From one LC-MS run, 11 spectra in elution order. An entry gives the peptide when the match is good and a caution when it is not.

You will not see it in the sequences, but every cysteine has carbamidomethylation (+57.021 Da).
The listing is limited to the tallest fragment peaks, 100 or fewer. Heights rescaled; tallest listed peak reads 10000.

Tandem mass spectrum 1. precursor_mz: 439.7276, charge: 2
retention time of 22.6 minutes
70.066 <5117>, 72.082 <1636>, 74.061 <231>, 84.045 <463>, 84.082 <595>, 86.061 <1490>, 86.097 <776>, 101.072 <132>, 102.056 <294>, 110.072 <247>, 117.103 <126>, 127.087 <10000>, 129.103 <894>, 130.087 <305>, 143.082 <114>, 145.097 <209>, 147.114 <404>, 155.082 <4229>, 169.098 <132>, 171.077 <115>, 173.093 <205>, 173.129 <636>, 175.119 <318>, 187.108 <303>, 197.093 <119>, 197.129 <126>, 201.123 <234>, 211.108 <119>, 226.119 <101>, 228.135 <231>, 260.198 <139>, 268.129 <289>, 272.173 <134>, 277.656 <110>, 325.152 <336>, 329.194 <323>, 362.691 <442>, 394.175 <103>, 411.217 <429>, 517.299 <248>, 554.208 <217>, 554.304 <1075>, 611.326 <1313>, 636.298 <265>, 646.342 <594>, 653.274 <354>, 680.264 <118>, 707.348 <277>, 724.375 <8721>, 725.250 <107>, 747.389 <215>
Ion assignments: no ion series assigned
Candidates, best first: not identified

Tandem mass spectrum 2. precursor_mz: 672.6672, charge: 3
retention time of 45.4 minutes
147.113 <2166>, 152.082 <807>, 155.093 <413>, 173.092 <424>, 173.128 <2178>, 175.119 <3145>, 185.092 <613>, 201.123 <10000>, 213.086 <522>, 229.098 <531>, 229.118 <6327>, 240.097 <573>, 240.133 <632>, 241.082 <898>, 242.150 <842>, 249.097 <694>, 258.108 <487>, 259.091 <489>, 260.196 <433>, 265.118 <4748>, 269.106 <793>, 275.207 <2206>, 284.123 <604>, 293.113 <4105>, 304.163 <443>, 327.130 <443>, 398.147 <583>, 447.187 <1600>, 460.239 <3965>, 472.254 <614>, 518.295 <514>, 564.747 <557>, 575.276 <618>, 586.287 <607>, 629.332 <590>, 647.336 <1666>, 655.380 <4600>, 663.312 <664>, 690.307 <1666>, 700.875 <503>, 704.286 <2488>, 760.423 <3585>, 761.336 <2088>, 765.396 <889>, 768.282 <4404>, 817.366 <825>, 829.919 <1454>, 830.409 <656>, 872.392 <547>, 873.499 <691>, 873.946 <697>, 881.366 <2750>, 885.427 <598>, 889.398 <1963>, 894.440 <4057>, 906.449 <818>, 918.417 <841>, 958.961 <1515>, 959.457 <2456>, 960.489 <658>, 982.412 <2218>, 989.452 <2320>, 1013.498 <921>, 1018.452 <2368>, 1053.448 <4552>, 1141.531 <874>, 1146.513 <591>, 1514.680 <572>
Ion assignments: 147.113 y1, 275.207 y2, 518.295 y4, 647.336 y5, 760.423 y6, 873.499 y7, 700.875 y11^2, 765.396 y12^2, 829.919 y13^2, 894.440 y14^2, 958.961 y15^2, 229.118 b2, 885.427 y14-H2O^2, 201.123 a2, 959.457 y15^2 isotope
Candidates, best first: {"VEEEEERNQILQ[Deamidated]NEKK": "very likely, 90%", "VEEEEERNQILQN[Deamidated]EKK": "long shot, 5%"}
Chemical formula: C83H138N24O34
Error: -0.5 ppm
Source protein: Myosin-10 (Myh10, Q61879)
Organism: Mus musculus
Stretches of unproven order: E6-Q9, N13-E14

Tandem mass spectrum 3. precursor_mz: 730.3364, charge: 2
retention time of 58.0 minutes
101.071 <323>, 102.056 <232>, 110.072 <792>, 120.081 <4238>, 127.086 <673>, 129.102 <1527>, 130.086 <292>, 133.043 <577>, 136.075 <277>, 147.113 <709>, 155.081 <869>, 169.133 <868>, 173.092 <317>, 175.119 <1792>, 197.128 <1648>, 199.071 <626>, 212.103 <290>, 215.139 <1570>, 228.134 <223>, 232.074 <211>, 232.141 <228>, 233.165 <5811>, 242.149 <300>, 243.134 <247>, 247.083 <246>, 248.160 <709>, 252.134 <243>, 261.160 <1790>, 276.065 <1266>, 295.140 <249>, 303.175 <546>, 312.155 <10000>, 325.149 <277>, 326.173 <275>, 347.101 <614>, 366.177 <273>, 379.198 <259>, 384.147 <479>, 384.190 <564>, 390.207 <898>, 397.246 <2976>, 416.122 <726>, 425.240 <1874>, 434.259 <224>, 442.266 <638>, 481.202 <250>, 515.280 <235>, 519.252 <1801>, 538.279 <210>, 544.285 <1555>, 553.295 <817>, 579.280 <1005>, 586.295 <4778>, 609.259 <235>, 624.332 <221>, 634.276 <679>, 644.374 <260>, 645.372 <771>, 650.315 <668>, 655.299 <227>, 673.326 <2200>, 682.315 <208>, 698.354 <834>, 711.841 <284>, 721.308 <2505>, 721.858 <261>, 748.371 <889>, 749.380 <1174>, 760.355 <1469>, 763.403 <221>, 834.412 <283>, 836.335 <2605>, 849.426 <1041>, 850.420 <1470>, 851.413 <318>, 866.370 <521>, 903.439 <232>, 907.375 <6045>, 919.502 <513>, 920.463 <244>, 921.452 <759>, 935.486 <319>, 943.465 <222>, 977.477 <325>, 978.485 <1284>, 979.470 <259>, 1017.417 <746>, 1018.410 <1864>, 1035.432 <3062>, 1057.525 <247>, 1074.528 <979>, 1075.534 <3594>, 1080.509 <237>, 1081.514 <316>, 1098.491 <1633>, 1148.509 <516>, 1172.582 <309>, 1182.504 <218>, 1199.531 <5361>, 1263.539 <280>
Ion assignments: 175.119 y1, 303.175 y2, 390.207 y3, 519.252 y4, 634.276 y5, 721.308 y6, 836.335 y7, 907.375 y8, 1035.432 y9, 1148.509 y10, 1263.539 y11, 197.128 b2, 312.155 b3, 425.240 b4, 553.295 b5, 624.332 b6, 1017.417 y9-H2O, 1018.410 y9-NH3, 169.133 a2, 397.246 a4, 101.071 Q immonium, 102.056 E immonium
Candidates, best first: {"[Delta:H(2)C(2)]-LGDLQADSDESQR": "very likely, 90%"}
Error: -0.3 ppm
Source protein: Unconventional myosin-XVIIIa (Myo18a, Q9JMH9)
Organism: Mus musculus
Stretches of unproven order: L1-G2

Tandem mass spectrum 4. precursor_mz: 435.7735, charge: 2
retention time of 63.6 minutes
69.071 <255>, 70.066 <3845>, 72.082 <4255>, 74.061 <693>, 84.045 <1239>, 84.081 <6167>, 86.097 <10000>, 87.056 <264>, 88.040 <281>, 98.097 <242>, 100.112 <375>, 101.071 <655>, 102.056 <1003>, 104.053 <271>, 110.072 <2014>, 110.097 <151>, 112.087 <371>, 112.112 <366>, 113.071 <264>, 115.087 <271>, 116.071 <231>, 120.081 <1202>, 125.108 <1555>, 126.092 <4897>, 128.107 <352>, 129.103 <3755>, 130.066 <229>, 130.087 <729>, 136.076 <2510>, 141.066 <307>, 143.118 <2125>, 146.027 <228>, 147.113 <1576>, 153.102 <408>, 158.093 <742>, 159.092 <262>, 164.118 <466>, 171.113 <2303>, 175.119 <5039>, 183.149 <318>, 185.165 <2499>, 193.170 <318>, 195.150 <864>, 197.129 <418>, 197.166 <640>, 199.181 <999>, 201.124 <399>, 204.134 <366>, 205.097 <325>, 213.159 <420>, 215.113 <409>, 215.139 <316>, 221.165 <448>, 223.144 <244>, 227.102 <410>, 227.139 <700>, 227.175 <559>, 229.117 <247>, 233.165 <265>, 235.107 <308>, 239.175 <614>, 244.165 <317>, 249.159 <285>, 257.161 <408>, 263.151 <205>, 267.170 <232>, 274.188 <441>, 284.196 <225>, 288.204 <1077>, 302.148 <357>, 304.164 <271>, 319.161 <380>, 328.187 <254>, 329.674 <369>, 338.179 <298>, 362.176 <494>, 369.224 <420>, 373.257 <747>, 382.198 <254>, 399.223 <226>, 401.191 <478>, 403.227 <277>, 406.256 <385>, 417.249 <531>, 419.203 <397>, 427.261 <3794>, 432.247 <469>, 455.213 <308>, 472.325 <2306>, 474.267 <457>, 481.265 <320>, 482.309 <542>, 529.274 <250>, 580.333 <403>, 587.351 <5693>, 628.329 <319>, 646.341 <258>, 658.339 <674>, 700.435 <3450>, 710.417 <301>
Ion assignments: 175.119 y1, 274.188 y2, 373.257 y3, 472.325 y4, 587.351 y5, 700.435 y6, 171.113 b1, 284.196 b2, 399.223 b3, 158.093 y1-NH3, 257.161 y2-NH3, 267.170 b2-NH3, 382.198 b3-NH3, 481.265 b4-NH3, 580.333 b5-NH3, 143.118 a1, 427.261 precursor-NH3^2, 201.124 internal LD-CO, 229.117 internal LD, 328.187 internal LDV, 72.082 V immonium, 84.081 K-NH3 immonium, 86.097 L/I immonium, 88.040 D immonium, 112.087 R-NH3 immonium
Candidates, best first: {"[Acetyl]-KLDVVVR": "very likely, 90%"}
Chemical formula: C39H71N11O11
Error: -1.2 ppm
Source protein: Neurabin-2 (Ppp1r9b, Q6R891)
Organism: Mus musculus
Stretches of unproven order: none

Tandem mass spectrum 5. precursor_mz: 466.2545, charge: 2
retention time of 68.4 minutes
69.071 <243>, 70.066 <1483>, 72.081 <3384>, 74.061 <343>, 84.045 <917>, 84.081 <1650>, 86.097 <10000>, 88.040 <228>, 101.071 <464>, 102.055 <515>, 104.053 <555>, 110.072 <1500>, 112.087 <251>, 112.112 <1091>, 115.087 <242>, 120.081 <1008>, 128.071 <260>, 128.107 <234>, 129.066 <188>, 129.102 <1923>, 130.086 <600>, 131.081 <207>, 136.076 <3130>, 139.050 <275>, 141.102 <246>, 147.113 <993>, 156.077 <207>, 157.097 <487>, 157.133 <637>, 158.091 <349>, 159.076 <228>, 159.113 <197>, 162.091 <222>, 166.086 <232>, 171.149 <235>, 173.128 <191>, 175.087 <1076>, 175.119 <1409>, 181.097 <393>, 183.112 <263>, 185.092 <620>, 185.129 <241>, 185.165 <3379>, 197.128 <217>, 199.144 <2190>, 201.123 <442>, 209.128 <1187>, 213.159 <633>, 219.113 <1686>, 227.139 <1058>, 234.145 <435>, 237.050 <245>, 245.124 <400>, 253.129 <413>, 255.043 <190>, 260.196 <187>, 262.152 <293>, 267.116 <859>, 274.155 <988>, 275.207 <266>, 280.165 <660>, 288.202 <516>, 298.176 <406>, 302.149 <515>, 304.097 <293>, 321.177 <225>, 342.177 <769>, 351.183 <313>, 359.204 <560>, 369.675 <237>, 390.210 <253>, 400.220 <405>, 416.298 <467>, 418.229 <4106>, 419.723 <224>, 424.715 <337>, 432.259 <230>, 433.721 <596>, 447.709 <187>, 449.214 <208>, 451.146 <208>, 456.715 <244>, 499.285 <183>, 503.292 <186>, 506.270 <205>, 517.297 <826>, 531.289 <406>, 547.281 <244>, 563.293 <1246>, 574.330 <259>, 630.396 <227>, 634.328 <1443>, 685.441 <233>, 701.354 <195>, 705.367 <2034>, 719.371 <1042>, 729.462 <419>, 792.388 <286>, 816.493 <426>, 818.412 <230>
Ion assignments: 175.119 y1, 262.152 y2, 359.204 y3, 506.270 y4, 563.293 y5, 634.328 y6, 705.367 y7, 227.139 b2, 298.176 b3, 158.091 y1-NH3, 245.124 y2-NH3, 342.177 y3-NH3, 209.128 b2-H2O, 280.165 b3-H2O, 112.112 a1, 199.144 a2, 302.149 internal GFP, 70.066 P immonium, 86.097 L/I immonium, 112.087 R-NH3 immonium, 120.081 F immonium
Candidates, best first: {"[Delta:H(2)C(2)]-ISAAGFPSR": "likely, 80%"}

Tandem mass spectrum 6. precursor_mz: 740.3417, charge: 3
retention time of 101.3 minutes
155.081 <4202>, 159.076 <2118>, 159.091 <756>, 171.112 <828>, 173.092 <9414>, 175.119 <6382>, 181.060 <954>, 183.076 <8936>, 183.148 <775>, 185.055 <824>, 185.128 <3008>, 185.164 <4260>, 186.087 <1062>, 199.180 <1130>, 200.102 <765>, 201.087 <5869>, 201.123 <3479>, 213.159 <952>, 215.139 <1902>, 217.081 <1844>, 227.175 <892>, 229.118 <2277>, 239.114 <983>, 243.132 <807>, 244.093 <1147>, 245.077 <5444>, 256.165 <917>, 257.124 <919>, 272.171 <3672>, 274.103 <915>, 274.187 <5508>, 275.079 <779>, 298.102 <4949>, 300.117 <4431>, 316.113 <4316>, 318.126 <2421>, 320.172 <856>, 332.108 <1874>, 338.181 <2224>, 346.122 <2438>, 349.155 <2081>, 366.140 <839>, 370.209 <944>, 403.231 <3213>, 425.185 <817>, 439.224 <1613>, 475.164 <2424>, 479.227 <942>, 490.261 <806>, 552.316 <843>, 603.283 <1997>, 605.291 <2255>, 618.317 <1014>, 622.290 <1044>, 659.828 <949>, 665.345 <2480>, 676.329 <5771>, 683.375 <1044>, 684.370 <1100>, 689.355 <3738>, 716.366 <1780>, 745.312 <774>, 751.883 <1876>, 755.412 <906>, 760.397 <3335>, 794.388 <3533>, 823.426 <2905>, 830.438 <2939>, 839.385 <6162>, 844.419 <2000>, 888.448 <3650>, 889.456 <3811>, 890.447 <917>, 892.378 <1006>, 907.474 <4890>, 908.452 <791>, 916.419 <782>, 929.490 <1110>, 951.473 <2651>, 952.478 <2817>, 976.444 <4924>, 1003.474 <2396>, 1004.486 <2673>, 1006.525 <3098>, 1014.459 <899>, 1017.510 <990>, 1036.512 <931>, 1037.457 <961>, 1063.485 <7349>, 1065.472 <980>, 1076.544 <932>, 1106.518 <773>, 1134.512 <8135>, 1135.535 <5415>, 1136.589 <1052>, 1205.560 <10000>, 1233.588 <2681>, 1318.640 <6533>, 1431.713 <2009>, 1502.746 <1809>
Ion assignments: 175.119 y1, 274.187 y2, 403.231 y3, 605.291 y5, 676.329 y6, 839.385 y7, 976.444 y8, 1063.485 y9, 1134.512 y10, 1205.560 y11, 603.283 y11^2, 1318.640 y12, 659.828 y12^2, 1431.713 y13, 716.366 y13^2, 1502.746 y14, 751.883 y14^2, 844.419 y16^2, 952.478 y18^2, 201.087 b2, 316.113 b3, 1014.459 b10, 183.076 b2-H2O, 298.102 b3-H2O, 173.092 a2, 159.076 internal AS, 185.128 internal AL, 186.087 internal GQ, 199.180 internal LL-CO, 200.102 internal QA, 201.123 internal EV-CO, 217.081 internal ES, 227.175 internal LL, 229.118 internal EV, 245.077 internal DE, 256.165 internal LAA, 257.124 internal GQA, 274.103 internal ESG, 332.108 internal DES, 370.209 internal GQAL
Candidates, best first: {"[Acetyl]-SADESGQALLAASHYASDEVR": "very likely, 85%"}
Chemical formula: C92H143N27O37
Error: -4.7 ppm
Source protein: Spectrin alpha chain, non-erythrocytic 1 (Sptan1, P16546)
Organism: Mus musculus
Stretches of unproven order: S1-A2, E4-S5, G6-Q7, S17-D18

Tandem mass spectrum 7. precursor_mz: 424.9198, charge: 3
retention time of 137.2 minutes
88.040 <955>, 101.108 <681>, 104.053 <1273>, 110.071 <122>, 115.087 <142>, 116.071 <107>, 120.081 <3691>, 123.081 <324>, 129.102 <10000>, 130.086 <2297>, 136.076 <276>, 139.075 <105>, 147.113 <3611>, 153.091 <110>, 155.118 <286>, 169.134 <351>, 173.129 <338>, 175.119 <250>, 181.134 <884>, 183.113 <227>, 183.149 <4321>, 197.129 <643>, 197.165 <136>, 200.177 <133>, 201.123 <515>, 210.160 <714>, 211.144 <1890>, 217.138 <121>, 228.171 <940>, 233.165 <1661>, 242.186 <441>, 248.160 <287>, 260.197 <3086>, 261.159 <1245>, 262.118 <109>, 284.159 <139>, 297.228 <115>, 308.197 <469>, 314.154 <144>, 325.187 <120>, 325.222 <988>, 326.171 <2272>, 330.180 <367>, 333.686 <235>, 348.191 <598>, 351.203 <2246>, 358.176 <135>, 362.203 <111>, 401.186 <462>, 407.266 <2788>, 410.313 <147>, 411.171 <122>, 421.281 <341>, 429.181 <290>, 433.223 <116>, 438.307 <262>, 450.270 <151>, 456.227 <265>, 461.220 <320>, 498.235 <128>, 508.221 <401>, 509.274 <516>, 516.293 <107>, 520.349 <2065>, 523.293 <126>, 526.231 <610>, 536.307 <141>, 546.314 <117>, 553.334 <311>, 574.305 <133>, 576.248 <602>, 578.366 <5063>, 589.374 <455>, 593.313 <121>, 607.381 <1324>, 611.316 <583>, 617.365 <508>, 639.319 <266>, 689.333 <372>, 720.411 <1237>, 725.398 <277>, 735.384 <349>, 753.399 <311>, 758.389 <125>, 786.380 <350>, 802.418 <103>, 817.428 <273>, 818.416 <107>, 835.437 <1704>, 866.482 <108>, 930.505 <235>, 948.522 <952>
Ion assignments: 147.113 y1, 260.197 y2, 407.266 y3, 520.349 y4, 589.374 y5, 720.411 y6, 835.437 y7, 948.522 y8, 523.293 y9^2, 228.171 b2, 325.222 b3, 438.307 b4, 553.334 b5, 753.399 b7, 866.482 b8, 129.102 y1-H2O, 130.086 y1-NH3, 242.186 y2-H2O, 817.428 y7-H2O, 818.416 y7-NH3, 930.505 y8-H2O, 210.160 b2-H2O, 211.144 b2-NH3, 308.197 b3-NH3, 421.281 b4-NH3, 536.307 b5-NH3, 333.686 b6-H2O^2, 735.384 b7-H2O, 101.108 a1, 200.177 a2, 297.228 a3, 410.313 a4, 725.398 a7, 155.118 internal S[Dehydrated]L-CO, 169.134 internal VP-CO, 183.113 internal S[Dehydrated]L, 197.129 internal VP, 233.165 internal LF-CO, 261.159 internal LF, 314.154 internal MS[Dehydrated]L, 326.171 internal PLD, 330.180 internal S[Dehydrated]LF, 429.181 internal LDMS[Dehydrated], 461.220 internal MS[Dehydrated]LF, 526.231 internal PLDMS[Dehydrated], 639.319 internal PLDMS[Dehydrated]L, 88.040 D immonium, 104.053 M immonium, 120.081 F immonium
Candidates, best first: {"KVPLDMS[Dehydrated]LFLK": "toss-up, 60%"}

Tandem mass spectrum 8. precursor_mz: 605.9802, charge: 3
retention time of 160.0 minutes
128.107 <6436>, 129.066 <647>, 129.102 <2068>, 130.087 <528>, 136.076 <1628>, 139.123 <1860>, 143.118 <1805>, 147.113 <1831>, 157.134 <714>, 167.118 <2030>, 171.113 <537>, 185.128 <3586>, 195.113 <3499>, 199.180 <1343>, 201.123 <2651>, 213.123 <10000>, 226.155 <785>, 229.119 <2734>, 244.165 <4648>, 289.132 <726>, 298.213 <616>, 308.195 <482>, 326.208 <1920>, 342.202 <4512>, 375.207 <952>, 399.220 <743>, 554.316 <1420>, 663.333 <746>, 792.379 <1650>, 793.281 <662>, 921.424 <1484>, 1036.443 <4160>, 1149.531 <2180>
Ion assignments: 147.113 y1, 244.165 y2, 375.207 y3, 663.333 y5, 792.379 y6, 921.424 y7, 1036.443 y8, 1149.531 y9, 213.123 b2, 326.208 b3, 554.316 b5, 129.102 y1-H2O, 130.087 y1-NH3, 226.155 y2-H2O, 195.113 b2-H2O, 308.195 b3-H2O, 128.107 a1, 185.128 a2, 298.213 a3, 143.118 internal GI-CO, 171.113 internal GI, 201.123 internal LD-CO, 229.119 internal LD, 289.132 internal CK, 342.202 internal ILD
Candidates, best first: {"[Acetyl]-LGILDLLDEECKMPK": "very likely, 85%"}
Chemical formula: C79H134N18O26S2
Error: +1.6 ppm
Source protein: Unconventional myosin-Va (Myo5a, Q99104)
Organism: Mus musculus
Stretches of unproven order: L1-G2, L4-D5, C11-K12

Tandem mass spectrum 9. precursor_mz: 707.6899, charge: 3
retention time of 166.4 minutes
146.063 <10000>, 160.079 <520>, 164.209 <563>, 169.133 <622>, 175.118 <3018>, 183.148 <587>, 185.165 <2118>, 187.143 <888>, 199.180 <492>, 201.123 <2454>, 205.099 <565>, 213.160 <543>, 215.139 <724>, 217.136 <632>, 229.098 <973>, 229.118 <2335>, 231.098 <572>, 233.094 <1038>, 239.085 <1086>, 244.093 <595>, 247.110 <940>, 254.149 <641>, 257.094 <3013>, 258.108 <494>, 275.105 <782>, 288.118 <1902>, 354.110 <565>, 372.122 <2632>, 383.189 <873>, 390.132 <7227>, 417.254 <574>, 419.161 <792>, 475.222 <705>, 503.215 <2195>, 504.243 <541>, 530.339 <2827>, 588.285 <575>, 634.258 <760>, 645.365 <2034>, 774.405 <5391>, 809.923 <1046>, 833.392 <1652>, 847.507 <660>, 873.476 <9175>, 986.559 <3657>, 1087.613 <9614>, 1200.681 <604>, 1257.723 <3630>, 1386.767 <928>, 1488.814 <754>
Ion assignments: 175.118 y1, 417.254 y3, 530.339 y4, 645.365 y5, 774.405 y6, 873.476 y7, 986.559 y8, 1087.613 y9, 1200.681 y10, 1257.723 y11, 1386.767 y12, 809.923 y14^2, 275.105 b2, 390.132 b3, 503.215 b4, 634.258 b5, 257.094 b2-H2O, 372.122 b3-H2O, 146.063 a1, 247.110 a2, 475.222 a4, 185.165 internal IV-CO, 187.143 internal IT-CO, 201.123 internal DI-CO, 205.099 internal MT-CO, 213.160 internal IV, 215.139 internal IT, 229.118 internal DI, 231.098 internal TE, 233.094 internal MT, 288.118 internal TEG, 419.161 internal MTEG
Candidates, best first: {"[Acetyl]-MTDIMTEGITIVEDINKR": "very likely, 90%"}
Chemical formula: C89H153N23O32S2
Error: -0.7 ppm
Source protein: Syntaxin-binding protein 1 (Stxbp1, O08599)
Organism: Mus musculus
Stretches of unproven order: M1-T2, N16-K17

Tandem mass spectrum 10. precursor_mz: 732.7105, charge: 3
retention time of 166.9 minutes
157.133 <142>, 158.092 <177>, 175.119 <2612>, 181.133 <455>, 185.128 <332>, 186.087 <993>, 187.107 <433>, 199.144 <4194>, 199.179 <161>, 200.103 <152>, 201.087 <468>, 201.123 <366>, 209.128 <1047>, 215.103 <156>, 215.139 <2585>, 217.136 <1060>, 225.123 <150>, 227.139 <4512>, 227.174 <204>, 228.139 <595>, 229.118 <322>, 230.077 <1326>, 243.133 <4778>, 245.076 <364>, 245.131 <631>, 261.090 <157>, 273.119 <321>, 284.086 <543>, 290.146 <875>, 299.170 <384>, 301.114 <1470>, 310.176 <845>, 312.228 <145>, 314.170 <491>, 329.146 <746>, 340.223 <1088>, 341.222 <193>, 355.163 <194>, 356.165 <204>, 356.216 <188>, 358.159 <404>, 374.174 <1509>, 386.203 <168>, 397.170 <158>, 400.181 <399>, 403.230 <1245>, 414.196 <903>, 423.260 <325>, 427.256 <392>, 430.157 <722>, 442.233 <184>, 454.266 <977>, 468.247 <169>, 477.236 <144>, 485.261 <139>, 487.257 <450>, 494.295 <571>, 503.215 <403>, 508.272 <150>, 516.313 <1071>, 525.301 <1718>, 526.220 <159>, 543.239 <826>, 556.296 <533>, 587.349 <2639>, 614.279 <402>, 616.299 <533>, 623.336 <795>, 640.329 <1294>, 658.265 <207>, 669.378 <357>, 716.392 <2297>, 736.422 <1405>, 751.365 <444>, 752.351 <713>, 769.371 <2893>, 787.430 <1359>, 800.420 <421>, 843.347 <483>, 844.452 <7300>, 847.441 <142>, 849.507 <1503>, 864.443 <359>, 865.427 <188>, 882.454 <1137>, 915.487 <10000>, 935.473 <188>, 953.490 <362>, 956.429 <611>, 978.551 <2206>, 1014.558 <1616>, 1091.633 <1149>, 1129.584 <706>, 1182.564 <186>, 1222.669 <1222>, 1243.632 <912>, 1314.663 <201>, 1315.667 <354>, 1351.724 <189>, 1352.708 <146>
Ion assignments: 175.119 y1, 290.146 y2, 403.230 y3, 516.313 y4, 587.349 y5, 716.392 y6, 787.430 y7, 844.452 y8, 915.487 y9, 1014.558 y10, 1129.584 y11, 1243.632 y12, 1314.663 y13, 227.139 b2, 340.223 b3, 454.266 b4, 525.301 b5, 640.329 b6, 769.371 b7, 882.454 b8, 953.490 b9, 1182.564 b11, 158.092 y1-NH3, 273.119 y2-NH3, 386.203 y3-NH3, 209.128 b2-H2O, 508.272 b5-NH3, 751.365 b7-H2O, 752.351 b7-NH3, 864.443 b8-H2O, 865.427 b8-NH3, 935.473 b9-H2O, 199.144 a2, 312.228 a3, 157.133 internal LA-CO, 185.128 internal LA, 186.087 internal NA, 187.107 internal DV-CO, 199.179 internal LI-CO, 200.103 internal AGA, 201.087 internal AE, 201.123 internal LD-CO, 215.103 internal DV, 215.139 internal EL-CO, 225.123 internal EL-H2O, 227.174 internal LI, 229.118 internal LD, 230.077 internal ND, 243.133 internal EL, 245.076 internal DE, 299.170 internal INA, 301.114 internal NAD, 314.170 internal ELA, 329.146 internal NDV, 358.159 internal DEL, 400.181 internal ANDV, 414.196 internal INAD, 427.256 internal EALL, 430.157 internal NADE
Candidates, best first: {"[Acetyl]-ALINADELANDVAGAEALLDR": "likely, 80%"}

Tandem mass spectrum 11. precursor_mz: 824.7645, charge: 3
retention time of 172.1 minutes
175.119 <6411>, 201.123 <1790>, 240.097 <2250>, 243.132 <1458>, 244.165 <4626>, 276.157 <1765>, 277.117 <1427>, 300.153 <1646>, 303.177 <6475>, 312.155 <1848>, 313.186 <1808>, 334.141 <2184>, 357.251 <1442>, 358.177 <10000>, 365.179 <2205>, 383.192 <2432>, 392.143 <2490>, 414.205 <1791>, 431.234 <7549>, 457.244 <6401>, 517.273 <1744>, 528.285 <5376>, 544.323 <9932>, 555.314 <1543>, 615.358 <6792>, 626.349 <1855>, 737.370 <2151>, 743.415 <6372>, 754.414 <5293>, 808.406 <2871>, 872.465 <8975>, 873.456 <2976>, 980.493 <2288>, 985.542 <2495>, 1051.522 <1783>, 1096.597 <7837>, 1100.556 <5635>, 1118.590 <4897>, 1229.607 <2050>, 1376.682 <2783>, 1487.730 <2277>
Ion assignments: 175.119 y1, 303.177 y2, 431.234 y3, 544.323 y4, 615.358 y5, 743.415 y6, 872.465 y7, 985.542 y8, 1100.556 y9, 1229.607 y10, 1376.682 y11, 555.314 b5, 626.349 b6, 754.414 b7, 1096.597 b11, 1487.730 b14, 414.205 y3-NH3, 201.123 internal IS, 243.132 internal LE, 277.117 internal FE, 313.186 internal LAQ, 392.143 internal FED
Candidates, best first: {"[Acetyl]-KAEALAQISAAFEDLEQALQQR": "likely, 65%"}

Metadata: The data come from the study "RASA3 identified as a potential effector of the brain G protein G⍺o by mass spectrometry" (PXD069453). Source organism: Mus musculus. Experimental condition: material: whole brain lysate immunoprecipitate; treatment: anti-Gαo IP, GDP; dose: 100 µM nucleotide; extract: gel plug in-gel tryptic digest. The proteins underwent trypsin digestion. What were the spectra measured on? Q Exactive Plus.